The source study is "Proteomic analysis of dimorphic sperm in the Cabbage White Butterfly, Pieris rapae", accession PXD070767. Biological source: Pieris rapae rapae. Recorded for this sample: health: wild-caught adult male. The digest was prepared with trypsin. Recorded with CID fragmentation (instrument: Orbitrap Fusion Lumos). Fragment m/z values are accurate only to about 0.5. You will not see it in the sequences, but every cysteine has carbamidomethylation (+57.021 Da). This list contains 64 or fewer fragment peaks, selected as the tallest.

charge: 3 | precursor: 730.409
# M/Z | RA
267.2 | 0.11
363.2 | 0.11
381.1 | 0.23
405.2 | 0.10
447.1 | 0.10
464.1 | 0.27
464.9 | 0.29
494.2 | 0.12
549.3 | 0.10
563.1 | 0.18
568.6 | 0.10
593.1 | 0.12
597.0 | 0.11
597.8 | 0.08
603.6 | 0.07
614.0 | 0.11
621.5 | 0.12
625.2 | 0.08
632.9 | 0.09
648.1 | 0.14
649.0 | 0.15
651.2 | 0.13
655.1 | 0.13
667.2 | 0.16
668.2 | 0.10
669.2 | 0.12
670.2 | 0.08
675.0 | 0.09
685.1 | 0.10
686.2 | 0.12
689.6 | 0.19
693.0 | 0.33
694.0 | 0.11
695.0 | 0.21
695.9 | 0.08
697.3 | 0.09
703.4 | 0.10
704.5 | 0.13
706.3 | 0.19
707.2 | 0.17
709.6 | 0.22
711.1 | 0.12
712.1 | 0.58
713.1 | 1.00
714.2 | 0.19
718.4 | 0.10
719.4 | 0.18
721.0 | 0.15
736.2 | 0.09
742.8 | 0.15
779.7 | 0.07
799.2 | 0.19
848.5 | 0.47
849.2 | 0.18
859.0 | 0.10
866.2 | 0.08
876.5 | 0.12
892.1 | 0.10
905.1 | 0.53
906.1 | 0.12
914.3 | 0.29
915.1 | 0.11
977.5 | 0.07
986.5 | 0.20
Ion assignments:
* 363.2 = b4
* 381.1 = y3
* 494.2 = y4
* 625.2 = y12²⁺
* 693.0 = b15²⁺
* 706.3 = y6
* 799.2 = b17²⁺
* 848.5 = b18²⁺
* 876.5 = y8
* 905.1 = b19²⁺
* 914.3 = y18²⁺
ID: AFGSPPDAVVTVTAAVLVLFSK
Confidence: 90%
Modifications: none; Calculated monoisotopic mass: 2188.2144 Da; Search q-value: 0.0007